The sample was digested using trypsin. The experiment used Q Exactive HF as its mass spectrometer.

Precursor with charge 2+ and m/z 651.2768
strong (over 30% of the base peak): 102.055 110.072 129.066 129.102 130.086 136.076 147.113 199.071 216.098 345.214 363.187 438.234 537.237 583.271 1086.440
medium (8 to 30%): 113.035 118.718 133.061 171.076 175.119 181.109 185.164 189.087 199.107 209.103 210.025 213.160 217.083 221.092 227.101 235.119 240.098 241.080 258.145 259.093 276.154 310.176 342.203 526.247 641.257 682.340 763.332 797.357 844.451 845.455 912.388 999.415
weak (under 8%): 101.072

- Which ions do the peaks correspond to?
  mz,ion
147.113,y1
276.154,y2
363.187,y3
526.247,y4
583.271,y5
682.340,y6
797.357,y7
912.388,y8
999.415,y9
1086.440,y10
216.098,b2
129.102,y1-H2O
130.086,y1-NH3
258.145,y2-H2O
199.071,b2-NH3
221.092,int(GY)
102.055,E immonium
136.076,Y immonium

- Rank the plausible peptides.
  TNSSDDVGYSEK
Conf.: 99%

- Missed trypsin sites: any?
  Count: 0.